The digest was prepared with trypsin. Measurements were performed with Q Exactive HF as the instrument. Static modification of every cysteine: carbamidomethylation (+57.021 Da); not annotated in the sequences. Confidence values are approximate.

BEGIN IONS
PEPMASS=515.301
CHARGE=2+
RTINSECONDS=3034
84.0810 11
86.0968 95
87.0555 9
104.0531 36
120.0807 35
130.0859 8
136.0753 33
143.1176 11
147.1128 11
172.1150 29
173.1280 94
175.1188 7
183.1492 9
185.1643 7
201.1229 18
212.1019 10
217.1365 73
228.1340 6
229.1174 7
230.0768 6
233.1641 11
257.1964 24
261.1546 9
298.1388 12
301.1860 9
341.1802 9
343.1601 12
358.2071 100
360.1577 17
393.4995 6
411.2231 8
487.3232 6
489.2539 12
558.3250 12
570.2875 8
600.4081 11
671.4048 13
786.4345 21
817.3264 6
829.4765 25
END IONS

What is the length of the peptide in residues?
It contains 9 residues.

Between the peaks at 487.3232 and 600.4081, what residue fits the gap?
A residue mass of 113.0841, that of leucine or isoleucine (L/I), matches the observed gap of 113.0849.

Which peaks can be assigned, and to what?
  147.1128 y1
  487.3232 y4
  600.4081 y5
  829.4765 y7
  201.1229 b2
  130.0859 y1-NH3
  298.1388 b3-NH3
  173.1280 a2
  343.1601 internal IND
  84.0810 Imm-K-NH3
  86.0968 Imm-L/I
  87.0555 Imm-N

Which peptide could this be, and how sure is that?
SINDINLLK, 99%
Probable co-eluting peptide: MLDISIPNK (2+, m/z 515.78): y2 261.1546, y3 358.2071, b3 360.1577, y5 558.3250, y6 671.4048, y7 786.4345